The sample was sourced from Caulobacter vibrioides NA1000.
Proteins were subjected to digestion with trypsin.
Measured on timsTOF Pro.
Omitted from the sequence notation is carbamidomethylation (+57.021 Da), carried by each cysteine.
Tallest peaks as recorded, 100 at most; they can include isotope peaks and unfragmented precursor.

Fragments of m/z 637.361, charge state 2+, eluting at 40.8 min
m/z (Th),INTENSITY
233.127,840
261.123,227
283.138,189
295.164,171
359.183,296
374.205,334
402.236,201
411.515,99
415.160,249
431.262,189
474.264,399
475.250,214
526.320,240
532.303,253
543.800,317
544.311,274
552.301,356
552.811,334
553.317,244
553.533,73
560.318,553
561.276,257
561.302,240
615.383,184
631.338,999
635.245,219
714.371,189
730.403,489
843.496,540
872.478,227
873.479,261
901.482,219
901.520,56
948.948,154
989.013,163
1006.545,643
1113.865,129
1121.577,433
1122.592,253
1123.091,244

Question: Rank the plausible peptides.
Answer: {"GLPYLVAELNGK": "99%"}

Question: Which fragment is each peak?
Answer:
ion	m/z
y6	631.338
y9	1006.545
y8	843.496
y7	730.403
y10(2+)	552.301
internal-LPY	374.205
y10-NH3(2+)	543.800
b5	544.311
y4	431.262

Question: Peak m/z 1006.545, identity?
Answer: At m/z 1006.545: y9, corresponding to the last 9 residues (YLVAELNGK), charge 1+.

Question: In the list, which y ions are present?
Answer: y4, y6, y7, y8, y9 and y10.

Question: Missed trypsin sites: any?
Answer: No.

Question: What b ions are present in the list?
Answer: b5.